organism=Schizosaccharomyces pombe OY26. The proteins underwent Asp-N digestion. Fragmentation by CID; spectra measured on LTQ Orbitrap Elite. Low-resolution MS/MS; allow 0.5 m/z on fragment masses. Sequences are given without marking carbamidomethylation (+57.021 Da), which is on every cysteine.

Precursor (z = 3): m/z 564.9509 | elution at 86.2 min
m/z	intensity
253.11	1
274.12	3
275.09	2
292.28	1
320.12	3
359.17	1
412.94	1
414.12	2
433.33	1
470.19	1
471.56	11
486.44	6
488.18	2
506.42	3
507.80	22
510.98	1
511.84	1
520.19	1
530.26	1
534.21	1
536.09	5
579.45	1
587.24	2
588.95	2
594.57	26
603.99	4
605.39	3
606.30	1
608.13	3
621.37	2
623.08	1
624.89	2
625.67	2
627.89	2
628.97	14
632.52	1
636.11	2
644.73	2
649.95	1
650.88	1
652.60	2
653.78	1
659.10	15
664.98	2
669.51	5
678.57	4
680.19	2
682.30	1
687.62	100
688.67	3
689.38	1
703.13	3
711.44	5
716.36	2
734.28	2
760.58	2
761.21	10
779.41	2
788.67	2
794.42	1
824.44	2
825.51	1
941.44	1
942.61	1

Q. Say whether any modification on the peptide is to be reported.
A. The answer is no.

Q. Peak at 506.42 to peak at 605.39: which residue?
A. The distance between the peaks is 98.97, which fits the residue mass of valine (V), 99.07.

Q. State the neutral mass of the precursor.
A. 1691.831 Da = 3 × (m/z − 1.00728).

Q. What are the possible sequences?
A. DGFGEVFPQHKYAVV [0.99]

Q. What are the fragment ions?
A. 320.12 = b3 | 471.56 = y8++ | 488.18 = b5-H2O | 506.42 = b5 | 507.80 = y13+++ | 594.57 = y10++ | 605.39 = b6 | 606.30 = b6 isotope | 659.10 = y11++ | 678.57 = y12-H2O++ | 687.62 = y12++ | 761.21 = y13++ | 788.67 = b14++

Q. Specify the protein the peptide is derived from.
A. Plasma membrane ATPase 1 (pma1, P09627), residues 603 to 617.

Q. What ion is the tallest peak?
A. Peak m/z 687.62 -> y12++: the last 12 residues (GEVFPQHKYAVV), charge 2+.

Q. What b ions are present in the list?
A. b3, b5, b6 and b14.